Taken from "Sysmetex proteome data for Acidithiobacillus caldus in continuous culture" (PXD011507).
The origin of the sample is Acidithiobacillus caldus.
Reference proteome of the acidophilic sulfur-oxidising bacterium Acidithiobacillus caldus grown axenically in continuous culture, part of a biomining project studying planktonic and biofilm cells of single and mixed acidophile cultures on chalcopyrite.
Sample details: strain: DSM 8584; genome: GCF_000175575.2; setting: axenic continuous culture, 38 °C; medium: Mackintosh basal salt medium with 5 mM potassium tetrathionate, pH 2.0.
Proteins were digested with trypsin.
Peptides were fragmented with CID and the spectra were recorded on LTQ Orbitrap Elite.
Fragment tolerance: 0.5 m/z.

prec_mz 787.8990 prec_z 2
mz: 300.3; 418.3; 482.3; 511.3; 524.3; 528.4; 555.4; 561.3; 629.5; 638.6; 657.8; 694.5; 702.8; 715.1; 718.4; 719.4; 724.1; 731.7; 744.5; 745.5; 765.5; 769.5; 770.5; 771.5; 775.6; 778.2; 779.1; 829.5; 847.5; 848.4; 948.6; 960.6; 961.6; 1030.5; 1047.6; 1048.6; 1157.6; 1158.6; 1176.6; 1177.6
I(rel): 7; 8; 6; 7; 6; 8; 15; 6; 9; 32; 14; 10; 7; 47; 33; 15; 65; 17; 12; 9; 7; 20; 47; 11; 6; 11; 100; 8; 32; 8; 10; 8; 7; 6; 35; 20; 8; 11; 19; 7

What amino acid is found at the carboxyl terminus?
Lysine [K].

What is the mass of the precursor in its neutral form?
Neutral mass = 2 × (m/z − 1.00728) = 1573.783 Da.

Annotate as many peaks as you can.
418.3 y3 +RDK, 555.4 y4 +H, 718.4 y5 +Y, 847.5 y6 +E, 960.6 y7 +I, 1047.6 y8 +S, 524.3 y8²⁺, 1176.6 y9 +E, 638.6 y10²⁺ +V, 702.8 y11²⁺ +E, 731.7 y12²⁺ +G, 300.3 b3 +LGE, 528.4 b5 +VE, 1157.6 b10, 715.1 b12²⁺ +RD, 1030.5 y8-NH3, 1158.6 y9-H2O, 629.5 y10-H2O²⁺, 511.3 b5-NH3, 779.1 p-H2O²⁺, 719.4 y5 isotope, 848.4 y6 isotope, 1048.6 y8 isotope, 1177.6 y9 isotope

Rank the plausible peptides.
* LGEVESIEYHRDK (firm, 99%)

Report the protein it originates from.
Metalloprotease PmbA (pmbA, A0A1E7YQQ0), residues 49 to 61.

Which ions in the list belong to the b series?
b3, b5, b10 and b12.